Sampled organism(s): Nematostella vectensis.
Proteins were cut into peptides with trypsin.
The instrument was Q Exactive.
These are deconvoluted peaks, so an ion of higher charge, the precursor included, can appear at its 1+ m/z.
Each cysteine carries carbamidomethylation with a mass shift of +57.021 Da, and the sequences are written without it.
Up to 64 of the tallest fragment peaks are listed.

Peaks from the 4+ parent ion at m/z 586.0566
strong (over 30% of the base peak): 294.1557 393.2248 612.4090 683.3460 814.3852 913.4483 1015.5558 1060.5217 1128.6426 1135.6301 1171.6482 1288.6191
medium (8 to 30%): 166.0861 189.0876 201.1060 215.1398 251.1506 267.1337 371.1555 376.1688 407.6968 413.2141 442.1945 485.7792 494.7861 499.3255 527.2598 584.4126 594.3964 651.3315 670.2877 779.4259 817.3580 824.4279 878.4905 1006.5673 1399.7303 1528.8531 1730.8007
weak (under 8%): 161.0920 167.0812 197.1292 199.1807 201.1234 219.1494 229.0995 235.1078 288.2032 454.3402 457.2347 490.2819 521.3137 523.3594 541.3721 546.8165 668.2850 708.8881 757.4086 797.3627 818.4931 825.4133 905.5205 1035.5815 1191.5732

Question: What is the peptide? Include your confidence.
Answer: KVIISAPSADAPMFVMGVNHEK - firm

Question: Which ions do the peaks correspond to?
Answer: 413.2141 is y3 +HEK, 527.2598 is y4 +N, 683.3460 is y6 +GV, 814.3852 is y7 +M, 407.6968 is y7^2+, 913.4483 is y8 +V, 457.2347 is y8^2+, 1060.5217 is y9 +F, 1191.5732 is y10 +M, 1288.6191 is y11 +P, 454.3402 is b4, 541.3721 is b5 +S, 612.4090 is b6 +A, 797.3627 is y7-17, 523.3594 is b5-18, 594.3964 is b6-18, 1035.5815 is b11-18, 584.4126 is a6, 371.1555 is PSAD internal, 376.1688 is PMF internal, 442.1945 is PSADA internal

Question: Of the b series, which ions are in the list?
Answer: b4, b5 and b6.